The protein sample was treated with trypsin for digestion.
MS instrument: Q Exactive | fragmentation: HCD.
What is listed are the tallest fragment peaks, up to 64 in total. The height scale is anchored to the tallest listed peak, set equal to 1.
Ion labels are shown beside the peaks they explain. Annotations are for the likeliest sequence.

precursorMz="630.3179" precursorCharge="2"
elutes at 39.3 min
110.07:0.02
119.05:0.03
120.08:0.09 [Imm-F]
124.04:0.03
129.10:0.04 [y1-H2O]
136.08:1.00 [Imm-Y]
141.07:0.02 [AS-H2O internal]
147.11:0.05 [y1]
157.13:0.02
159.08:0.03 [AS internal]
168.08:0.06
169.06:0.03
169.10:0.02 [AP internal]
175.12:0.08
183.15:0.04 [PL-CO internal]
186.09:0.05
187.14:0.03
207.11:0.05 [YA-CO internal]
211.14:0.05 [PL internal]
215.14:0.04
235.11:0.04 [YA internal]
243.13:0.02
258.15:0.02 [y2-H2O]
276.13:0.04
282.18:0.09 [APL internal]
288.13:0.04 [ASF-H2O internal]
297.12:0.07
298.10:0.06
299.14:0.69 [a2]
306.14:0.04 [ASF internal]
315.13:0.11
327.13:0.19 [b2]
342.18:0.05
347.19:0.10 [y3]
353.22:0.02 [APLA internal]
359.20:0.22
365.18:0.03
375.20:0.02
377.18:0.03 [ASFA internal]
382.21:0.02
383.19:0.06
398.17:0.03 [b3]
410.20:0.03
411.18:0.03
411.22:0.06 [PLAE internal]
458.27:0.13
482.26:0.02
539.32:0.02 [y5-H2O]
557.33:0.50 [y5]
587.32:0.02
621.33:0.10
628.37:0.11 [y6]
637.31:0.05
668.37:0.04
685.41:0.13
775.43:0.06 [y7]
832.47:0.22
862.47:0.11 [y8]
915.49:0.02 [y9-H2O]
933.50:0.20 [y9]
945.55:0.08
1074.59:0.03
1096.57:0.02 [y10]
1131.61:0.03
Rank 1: YYASFAPLAEK [99%]
Mods: none | Elemental formula: C61H86N12O17 | Mass error: -1.7 ppm | Bonds covered: 8 of 10